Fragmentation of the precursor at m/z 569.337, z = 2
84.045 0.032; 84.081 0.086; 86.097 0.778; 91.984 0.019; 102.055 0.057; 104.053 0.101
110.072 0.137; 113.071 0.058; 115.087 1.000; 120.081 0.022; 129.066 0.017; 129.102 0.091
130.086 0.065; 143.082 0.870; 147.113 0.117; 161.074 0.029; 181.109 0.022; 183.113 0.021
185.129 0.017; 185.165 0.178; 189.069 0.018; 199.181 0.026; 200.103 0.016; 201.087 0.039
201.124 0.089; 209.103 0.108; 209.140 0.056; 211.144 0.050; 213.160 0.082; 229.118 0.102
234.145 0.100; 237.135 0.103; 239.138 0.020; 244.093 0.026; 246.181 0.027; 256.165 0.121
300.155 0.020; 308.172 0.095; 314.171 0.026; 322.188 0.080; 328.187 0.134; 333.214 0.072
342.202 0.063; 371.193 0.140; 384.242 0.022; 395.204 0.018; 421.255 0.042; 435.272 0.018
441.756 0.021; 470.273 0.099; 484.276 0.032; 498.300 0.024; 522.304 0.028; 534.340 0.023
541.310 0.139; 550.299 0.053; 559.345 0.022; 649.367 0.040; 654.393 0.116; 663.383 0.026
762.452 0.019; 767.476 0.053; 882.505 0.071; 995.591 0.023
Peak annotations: imm. K-NH3 at 84.081 | imm. L/I at 86.097 | imm. H at 110.072 | a(1) at 115.087 | y(1)-H2O at 129.102 | y(1)-NH3 at 130.086 | b(1) at 143.082 | y(1) at 147.113 | int(AH-CO) at 181.109 | int(IA) at 185.129 | int(LD-CO) at 201.124 | int(AH) at 209.103 | int(HV-CO) at 209.140 | int(LD) at 229.118 | y(2) at 234.145 | int(HV) at 237.135 | b(2) at 256.165 | int(AHV) at 308.172 | int(IAH) at 322.188 | y(3) at 333.214 | int(LDL) at 342.202 | b(3) at 371.193 | y(7)²⁺ at 384.242 | int(AHVS) at 395.204 | int(IAHV) at 421.255 | int(LIAH) at 435.272 | y(8)²⁺ at 441.756 | y(4) at 470.273 | b(4) at 484.276 | y(9)²⁺ at 498.300 | y(5) at 541.310 | y(6) at 654.393 | y(7) at 767.476 | y(8) at 882.505 | y(9) at 995.591
Proposed sequence: (carb)-VLDLIAHVSK
Confidence: strong
PTMs: carbamylation on the N-terminus | Molecular formula: C51H88N14O15 | Matched intensity: 80% | Bond coverage: 9 of 9 | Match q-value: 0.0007 | Order not shown by the fragments: none

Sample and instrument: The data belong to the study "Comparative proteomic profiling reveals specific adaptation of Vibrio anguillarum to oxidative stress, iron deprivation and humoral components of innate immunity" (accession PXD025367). Organism: Vibrio anguillarum. The study examines how the fish pathogen Vibrio anguillarum adapts its proteome to conditions mimicking vibriosis: growth phase, oxidative stress, iron limitation and exposure to salmon serum (complement). Cell pellets and secretomes were profiled by label-free proteomics. Protease: trypsin. Instrument: Q Exactive (fragmentation by HCD).